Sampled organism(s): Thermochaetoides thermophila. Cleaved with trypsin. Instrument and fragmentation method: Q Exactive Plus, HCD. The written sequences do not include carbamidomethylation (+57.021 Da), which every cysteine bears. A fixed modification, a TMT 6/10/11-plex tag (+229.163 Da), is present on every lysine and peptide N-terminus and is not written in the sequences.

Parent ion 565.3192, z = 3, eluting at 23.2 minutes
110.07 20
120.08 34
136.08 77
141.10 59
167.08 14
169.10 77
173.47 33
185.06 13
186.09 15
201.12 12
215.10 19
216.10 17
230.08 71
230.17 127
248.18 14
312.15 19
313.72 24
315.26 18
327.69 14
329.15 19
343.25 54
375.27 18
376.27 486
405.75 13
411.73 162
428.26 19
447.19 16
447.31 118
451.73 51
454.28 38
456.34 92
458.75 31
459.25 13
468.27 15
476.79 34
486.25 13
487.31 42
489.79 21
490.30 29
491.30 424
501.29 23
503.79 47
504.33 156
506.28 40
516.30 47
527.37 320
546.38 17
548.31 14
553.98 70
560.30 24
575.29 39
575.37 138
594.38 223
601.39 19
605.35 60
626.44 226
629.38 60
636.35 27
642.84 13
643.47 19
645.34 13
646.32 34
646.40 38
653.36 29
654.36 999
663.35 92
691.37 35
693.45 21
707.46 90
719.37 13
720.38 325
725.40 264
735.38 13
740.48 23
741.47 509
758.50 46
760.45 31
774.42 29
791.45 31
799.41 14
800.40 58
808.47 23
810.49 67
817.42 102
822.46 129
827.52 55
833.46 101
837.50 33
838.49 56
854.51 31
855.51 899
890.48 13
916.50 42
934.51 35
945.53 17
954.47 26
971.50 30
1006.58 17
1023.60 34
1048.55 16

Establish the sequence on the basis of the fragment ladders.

Precursor record: m/z 565.3192 | charge 3+ | neutral mass 1692.936 Da.

y series, C-terminal end first, starting from the mass of water plus a proton (19.018):
y1 376.27: +357.25 = K(+229.16)
y2 504.33: +128.06 = Q
y3 575.37: +71.04 = A
y4 646.40: +71.03 = A
y5 760.45: +114.05 = N
Last y ion to MH+: 933.49 = unidentified residues

Reading the b ions from the N-terminus, with a proton (1.007) as the start:
b2 506.28: +505.27 = a gap that may be E + F, after taking off the terminal +229.16 (this step gives no order)
b3 605.35: +99.07 = V
b4 720.38: +115.03 = D
b5 833.46: +113.08 = L/I
b6 934.51: +101.05 = T
b7 1048.55: +114.04 = N

Partial sequence: (505.27 Da)VDLTNAAQK. L = Leu or Ile.

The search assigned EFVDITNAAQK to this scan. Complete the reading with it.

[TMT6plex]-EF weighs 505.274, for the gap of 505.27.
The whole peptide comes to 1692.945 Da, against 1692.936 measured.

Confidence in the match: near certain, 99%
Peak annotations: 120.08 is imm. F, 230.17 is intact tag, 376.27 is y1, 487.31 is y2-NH3, 504.33 is y2, 506.28 is b2, 575.37 is y3, 605.35 is b3, 629.38 is y4-NH3, 646.40 is y4, 720.38 is b4, 760.45 is y5, 833.46 is b5, 916.50 is b6-H2O, 934.51 is b6, 1048.55 is b7